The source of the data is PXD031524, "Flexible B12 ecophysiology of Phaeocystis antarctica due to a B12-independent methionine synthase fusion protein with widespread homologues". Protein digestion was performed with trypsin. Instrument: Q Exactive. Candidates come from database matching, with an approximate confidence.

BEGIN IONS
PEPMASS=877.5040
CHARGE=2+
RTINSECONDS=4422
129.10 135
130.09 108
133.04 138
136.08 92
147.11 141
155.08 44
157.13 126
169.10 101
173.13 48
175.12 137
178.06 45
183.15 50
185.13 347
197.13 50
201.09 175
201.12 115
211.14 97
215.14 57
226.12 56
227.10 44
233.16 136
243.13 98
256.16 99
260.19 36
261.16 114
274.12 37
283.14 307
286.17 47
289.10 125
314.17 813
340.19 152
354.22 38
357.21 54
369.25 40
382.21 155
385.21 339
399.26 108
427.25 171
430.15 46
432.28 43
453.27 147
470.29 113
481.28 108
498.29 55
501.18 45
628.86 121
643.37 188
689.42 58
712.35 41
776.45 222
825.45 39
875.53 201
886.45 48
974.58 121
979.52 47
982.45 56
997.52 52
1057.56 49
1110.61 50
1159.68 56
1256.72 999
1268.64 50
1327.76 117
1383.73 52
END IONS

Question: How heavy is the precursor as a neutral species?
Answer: Using (m/z − 1.00728) × 2, the mass is 1752.993 Da.

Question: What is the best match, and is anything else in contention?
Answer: LAELAPGQVVSGTVTAIK
Estimated confidence: 99%

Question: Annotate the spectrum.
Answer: 129.10 is y1-H2O; 130.09 is y1-NH3; 147.11 is y1; 155.08 is int(PG); 157.13 is a2; 169.10 is int(AP); 173.13 is int(TV-CO); 185.13 is b2; 201.09 is int(AE); 201.12 is int(TV); 215.14 is int(EL-CO); 226.12 is int(APG); 243.13 is int(EL); 260.19 is y2; 283.14 is int(PGQ); 286.17 is a3; 314.17 is b3; 382.21 is int(PGQV); 385.21 is int(AELA); 399.26 is a4; 427.25 is b4; 432.28 is y4; 470.29 is a5; 481.28 is int(PGQVV); 498.29 is b5; 628.86 is y13^2; 689.42 is y7; 776.45 is y8; 875.53 is y9; 974.58 is y10; 1159.68 is y12; 1256.72 is y13; 1327.76 is y14